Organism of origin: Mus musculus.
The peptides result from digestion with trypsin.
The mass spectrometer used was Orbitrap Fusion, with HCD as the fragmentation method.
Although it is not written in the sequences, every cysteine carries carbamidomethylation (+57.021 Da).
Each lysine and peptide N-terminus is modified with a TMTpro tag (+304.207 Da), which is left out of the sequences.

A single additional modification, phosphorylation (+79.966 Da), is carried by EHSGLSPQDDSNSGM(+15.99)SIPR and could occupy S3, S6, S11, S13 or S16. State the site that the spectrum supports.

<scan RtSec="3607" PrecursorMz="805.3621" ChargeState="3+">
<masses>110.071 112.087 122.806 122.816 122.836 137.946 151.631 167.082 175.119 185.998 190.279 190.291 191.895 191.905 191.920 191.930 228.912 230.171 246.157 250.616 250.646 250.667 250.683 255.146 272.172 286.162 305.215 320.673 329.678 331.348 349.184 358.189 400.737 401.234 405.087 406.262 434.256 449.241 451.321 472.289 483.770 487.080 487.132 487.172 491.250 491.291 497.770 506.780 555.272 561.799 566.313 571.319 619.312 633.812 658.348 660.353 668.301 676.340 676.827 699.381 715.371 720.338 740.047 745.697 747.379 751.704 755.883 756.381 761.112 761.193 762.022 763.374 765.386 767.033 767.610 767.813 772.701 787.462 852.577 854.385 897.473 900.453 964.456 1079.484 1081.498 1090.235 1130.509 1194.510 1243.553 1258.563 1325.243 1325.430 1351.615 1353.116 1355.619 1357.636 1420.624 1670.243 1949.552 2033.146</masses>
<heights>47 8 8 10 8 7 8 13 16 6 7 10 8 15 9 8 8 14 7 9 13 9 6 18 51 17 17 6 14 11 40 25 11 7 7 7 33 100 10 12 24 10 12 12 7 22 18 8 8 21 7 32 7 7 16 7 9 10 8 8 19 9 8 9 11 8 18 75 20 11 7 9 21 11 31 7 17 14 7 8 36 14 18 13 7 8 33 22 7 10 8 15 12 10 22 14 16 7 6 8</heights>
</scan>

Judged by b(4) 2+ at 358.189, b(3) at 658.348 and b(4) at 715.371, the fit is to S6 and not to S3. S6 accounts for y(9) at 964.456, y(10) at 1079.484 and y(11) at 1194.510, which S11 cannot do. When tested against y(9) at 964.456, y(10) at 1079.484 and y(11) at 1194.510, the placement at S6 holds and the placement at S13 does not. The peptide is EHSGLS(+79.97)PQDDSNSGM(+15.99)SIPR, with the modification on S6.

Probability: 99%
Annotation: b(6)-H3PO4 2+ = 449.241; y(2) = 272.172; imm H = 110.071; b(4)-H2O 2+ = 349.184; b(6)-H3PO4 = 897.473; y(11)-CH4SO = 1130.509; b(1) = 434.256; b(2) = 571.319; b(4) 2+ = 358.189; y(13)-CH4SO = 1355.619; y(11) = 1194.510; b(8)-H3PO4 2+ = 561.799; b(4) = 715.371; y(9) = 964.456; b(7)-H3PO4 2+ = 497.770; y(2)-NH3 = 255.146; b(2) 2+ = 286.162; cleaved tag = 305.215; parent-H3PO4 3+ = 772.701; b(3) = 658.348; y(1) = 175.119; y(9)-CH4SO = 900.453; b(3) 2+ = 329.678; y(10) = 1079.484; y(4) = 472.289; y(6) = 676.340; y(12)-CH4SO = 1258.563; b(9) 2+ = 668.301; y(7) = 763.374; b(11)-H3PO4 2+ = 720.338; y(7)-CH4SO = 699.381; b(10)-H3PO4 2+ = 676.827; imm R-NH3 = 112.087; a(1) = 406.262; b(3)-H2O 2+ = 320.673